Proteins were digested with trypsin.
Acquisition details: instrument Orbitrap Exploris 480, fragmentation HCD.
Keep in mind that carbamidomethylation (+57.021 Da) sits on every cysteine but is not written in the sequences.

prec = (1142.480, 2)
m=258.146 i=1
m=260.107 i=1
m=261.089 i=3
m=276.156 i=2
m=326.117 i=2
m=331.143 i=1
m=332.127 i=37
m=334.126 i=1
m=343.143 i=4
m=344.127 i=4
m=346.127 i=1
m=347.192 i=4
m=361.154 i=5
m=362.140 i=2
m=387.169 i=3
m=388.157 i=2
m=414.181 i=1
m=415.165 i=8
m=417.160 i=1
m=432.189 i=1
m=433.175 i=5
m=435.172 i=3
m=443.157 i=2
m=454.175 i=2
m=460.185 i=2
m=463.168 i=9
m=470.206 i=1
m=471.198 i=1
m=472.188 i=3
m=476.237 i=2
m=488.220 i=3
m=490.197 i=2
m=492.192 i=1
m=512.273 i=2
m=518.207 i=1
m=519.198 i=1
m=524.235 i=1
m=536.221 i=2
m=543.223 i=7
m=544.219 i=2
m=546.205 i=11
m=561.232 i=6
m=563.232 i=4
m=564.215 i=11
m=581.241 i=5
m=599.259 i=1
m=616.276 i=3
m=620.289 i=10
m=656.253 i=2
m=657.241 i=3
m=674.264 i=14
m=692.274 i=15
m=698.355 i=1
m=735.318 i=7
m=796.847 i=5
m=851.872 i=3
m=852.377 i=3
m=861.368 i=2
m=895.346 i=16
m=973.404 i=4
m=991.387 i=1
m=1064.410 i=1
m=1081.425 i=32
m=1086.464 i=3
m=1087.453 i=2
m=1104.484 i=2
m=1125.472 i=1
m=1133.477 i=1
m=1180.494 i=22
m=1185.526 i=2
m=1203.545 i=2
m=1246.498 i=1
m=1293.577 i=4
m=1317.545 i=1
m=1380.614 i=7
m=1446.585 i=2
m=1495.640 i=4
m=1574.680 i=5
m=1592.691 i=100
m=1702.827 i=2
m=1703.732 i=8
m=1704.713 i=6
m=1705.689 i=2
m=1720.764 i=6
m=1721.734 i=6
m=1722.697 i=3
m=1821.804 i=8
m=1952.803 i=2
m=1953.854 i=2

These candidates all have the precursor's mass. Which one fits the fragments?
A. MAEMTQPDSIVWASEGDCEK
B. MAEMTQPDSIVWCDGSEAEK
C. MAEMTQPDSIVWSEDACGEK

B; MAEMTQPDSIVWCDGSEAEK.

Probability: 99%
Peak assignments: 258.146 y(2)-H2O; 261.089 internal EM; 276.156 y(2); 332.127 b(3); 343.143 internal MTQ-H2O; 344.127 internal EMT-H2O; 347.192 y(3); 361.154 internal MTQ; 362.140 internal EMT; 417.160 internal SEAE; 433.175 internal AEMT; 435.172 a(4); 463.168 b(4); 476.237 y(4); 490.197 internal EMTQ; 512.273 internal PDSIV; 536.221 a(5); 546.205 b(5)-H2O; 564.215 b(5); 620.289 y(6); 674.264 b(6)-H2O; 692.274 b(6); 698.355 internal PDSIVW; 735.318 y(7); 796.847 y(14)++; 851.872 y(15)-H2O++; 852.377 y(15)-H2O++ isotope; 895.346 y(8); 991.387 b(9); 1064.410 y(9)-NH3; 1081.425 y(9); 1086.464 b(10)-H2O; 1087.453 b(10)-NH3; 1133.477 parent-H2O++; 1180.494 y(10); 1185.526 b(11)-H2O; 1203.545 b(11); 1293.577 y(11); 1380.614 y(12); 1495.640 y(13); 1574.680 y(14)-H2O; 1592.691 y(14); 1703.732 y(15)-NH3; 1720.764 y(15); 1821.804 y(16)